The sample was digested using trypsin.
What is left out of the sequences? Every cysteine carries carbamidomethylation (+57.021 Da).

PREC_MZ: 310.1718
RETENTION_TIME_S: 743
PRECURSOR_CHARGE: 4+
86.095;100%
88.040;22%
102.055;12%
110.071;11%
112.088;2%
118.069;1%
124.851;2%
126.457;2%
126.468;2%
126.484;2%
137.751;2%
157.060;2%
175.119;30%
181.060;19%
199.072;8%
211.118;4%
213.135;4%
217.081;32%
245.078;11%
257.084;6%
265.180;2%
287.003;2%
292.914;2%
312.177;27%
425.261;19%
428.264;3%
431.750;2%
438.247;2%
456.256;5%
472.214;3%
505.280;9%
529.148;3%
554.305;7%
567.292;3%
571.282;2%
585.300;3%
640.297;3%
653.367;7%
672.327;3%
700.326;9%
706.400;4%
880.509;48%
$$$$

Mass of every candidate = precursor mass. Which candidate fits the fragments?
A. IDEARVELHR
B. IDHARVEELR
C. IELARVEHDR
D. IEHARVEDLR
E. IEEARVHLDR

A; IDEARVELHR.

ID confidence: 0.99
Annotated peaks:
- imm(L/I), 86.095
- y7, 880.509
- internal DE-CO, 217.081
- y1, 175.119
- y2, 312.177
- imm(D), 88.040
- y3, 425.261
- imm(E), 102.055
- imm(H), 110.071
- internal DE, 245.078
- y8++, 505.280
- y4, 554.305
- y5, 653.367
- internal EARV, 456.256
- y3++, 213.135
- internal DEAR, 472.214
- b5, 585.300
- b5-H2O, 567.292
- imm(R-NH3), 112.088
- y7-H2O++, 431.750